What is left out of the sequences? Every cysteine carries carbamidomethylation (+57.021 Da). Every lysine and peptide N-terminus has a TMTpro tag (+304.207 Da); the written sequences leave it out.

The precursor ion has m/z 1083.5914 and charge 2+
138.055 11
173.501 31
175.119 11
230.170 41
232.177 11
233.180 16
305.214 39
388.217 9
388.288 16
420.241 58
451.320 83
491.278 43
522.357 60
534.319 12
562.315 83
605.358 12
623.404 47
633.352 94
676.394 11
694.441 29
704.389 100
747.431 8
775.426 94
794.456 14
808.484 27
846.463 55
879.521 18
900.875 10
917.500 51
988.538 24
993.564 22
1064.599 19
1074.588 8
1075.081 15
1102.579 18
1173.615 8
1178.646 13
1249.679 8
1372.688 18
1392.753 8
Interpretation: DAAAAAAAANANANATAK
How sure: very strong, 99%
Next best: none
PTMs: only the fixed ones
Mass error: -0.2 ppm
Share of listed intensity explained: 84%
Source protein: ubiquitinyl hydrolase 1 (Otud7a, A0ABK0LYK0)
Position in protein: 685-702
Taxon: Rattus norvegicus
Observed mass: 2165.168 Da
Identified fragments: {"305.214": "whole tag", "420.241": "b1", "451.320": "y1", "491.278": "b2", "522.357": "y2", "534.319": "a3", "562.315": "b3", "605.358": "a4", "623.404": "y3", "633.352": "b4", "676.394": "a5", "694.441": "y4", "704.389": "b5", "747.431": "a6", "775.426": "b6", "808.484": "y5", "846.463": "b7", "879.521": "y6", "917.500": "b8", "988.538": "b9", "993.564": "y7", "1064.599": "y8", "1074.588": "precursor-H2O++", "1075.081": "precursor-NH3++", "1102.579": "b10", "1173.615": "b11", "1178.646": "y9", "1249.679": "y10"}

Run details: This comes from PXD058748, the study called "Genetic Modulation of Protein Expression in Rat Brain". Taxonomy: Rattus norvegicus. Conditions of this sample: material: whole brain. Digestion of the proteins employed trypsin. Acquisition details: instrument Orbitrap Fusion, fragmentation HCD.